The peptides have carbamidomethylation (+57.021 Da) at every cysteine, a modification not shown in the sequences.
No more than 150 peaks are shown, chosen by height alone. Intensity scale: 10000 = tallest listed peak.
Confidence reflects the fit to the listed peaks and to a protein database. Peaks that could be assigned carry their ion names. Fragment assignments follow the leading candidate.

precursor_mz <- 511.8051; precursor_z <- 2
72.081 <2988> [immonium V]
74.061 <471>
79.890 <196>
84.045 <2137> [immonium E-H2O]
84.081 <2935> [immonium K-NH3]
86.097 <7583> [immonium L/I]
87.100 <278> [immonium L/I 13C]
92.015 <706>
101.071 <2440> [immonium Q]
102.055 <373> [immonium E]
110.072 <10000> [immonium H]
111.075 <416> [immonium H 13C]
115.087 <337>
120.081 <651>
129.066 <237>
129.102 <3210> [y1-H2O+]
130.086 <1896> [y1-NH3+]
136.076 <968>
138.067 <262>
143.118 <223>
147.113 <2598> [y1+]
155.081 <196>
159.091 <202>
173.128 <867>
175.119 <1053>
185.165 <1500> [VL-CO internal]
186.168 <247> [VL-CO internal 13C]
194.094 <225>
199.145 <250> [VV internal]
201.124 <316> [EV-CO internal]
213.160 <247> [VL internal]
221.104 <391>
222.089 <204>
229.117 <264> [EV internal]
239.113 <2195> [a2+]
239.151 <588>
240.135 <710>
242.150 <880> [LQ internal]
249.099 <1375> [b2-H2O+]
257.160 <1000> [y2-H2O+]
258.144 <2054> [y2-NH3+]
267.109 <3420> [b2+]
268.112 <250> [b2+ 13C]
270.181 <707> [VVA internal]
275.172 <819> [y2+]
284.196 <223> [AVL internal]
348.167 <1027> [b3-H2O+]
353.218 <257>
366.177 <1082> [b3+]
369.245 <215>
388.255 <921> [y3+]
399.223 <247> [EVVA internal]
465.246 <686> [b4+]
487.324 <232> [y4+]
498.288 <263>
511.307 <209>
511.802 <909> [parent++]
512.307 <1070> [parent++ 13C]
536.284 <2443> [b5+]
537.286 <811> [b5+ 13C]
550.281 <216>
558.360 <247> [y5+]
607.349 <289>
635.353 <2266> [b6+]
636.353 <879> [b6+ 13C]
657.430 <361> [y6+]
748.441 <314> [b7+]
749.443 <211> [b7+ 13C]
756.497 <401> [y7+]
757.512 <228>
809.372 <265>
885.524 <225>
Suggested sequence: HEVVAVLQK [very high, 99%]
Intensity explained: 86%
Protein: Plasma membrane ATPase (PANT1444_LOCUS19068, A0A7S0I0Q1)
Protein's organism: Phaeocystis antarctica
Measured neutral mass: 1021.596 Da
Stretches of unproven order: H1-E2

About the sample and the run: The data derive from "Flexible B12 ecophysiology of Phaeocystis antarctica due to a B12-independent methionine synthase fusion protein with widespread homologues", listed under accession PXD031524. Sample origin: Phaeocystis antarctica. Cleavage enzyme: trypsin. Instrument for these spectra: Q Exactive.